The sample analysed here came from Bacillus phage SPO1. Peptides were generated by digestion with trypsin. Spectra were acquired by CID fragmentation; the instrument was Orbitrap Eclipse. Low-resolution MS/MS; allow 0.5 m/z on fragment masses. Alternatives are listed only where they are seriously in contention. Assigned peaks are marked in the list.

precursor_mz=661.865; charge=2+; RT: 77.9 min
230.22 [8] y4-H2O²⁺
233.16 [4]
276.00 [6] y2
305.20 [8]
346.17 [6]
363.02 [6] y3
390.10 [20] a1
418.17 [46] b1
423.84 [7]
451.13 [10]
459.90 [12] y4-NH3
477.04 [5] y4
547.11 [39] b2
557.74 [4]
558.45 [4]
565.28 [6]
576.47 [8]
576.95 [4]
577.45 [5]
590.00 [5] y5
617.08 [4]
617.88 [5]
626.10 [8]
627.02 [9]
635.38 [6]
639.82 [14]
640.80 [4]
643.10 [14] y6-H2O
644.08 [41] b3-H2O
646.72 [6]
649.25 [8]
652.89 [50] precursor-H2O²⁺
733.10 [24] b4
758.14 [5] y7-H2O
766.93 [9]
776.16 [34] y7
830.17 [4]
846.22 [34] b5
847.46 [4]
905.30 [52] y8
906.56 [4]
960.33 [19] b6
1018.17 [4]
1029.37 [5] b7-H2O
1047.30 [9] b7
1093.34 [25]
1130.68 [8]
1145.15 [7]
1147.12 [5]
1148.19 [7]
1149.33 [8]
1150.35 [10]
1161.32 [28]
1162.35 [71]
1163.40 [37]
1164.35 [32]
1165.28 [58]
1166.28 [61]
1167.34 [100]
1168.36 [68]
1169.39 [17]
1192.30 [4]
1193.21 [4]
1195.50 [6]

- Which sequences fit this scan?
  (+304.21)-IEDALNSTR, probability 99%

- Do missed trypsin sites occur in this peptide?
  No.

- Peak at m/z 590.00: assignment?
  The peak at m/z 590.00 belongs to y5, i.e. the last 5 residues (LNSTR), charge 1+.

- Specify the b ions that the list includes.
  b1, b2, b4, b5, b6 and b7.